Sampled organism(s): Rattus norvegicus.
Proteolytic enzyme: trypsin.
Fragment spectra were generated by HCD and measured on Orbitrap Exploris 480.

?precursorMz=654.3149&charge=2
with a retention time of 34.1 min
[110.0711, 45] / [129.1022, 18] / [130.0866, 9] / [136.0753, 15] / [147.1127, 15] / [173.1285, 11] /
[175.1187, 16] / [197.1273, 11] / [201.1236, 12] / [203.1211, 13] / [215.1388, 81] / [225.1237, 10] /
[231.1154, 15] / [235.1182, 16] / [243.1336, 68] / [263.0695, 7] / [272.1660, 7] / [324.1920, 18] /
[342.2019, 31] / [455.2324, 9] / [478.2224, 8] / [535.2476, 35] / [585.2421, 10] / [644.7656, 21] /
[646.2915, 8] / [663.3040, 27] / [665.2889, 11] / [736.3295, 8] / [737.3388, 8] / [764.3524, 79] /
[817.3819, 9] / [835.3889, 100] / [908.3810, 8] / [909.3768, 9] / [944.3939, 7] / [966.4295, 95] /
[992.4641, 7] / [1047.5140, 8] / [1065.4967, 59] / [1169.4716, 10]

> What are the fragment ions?
175.1187 → y1
203.1211 → internal VM-CO
215.1388 → a2
225.1237 → b2-H2O
231.1154 → internal VM
243.1336 → b2
324.1920 → b3-H2O
342.2019 → b3
455.2324 → b4-H2O
478.2224 → y4
535.2476 → y5
663.3040 → y6
764.3524 → y7
817.3819 → y8-H2O
835.3889 → y8
966.4295 → y9
1065.4967 → y10

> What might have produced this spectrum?
EIVMATQGSSER [very high]

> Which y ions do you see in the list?
y1, y4, y5, y6, y7, y8, y9 and y10.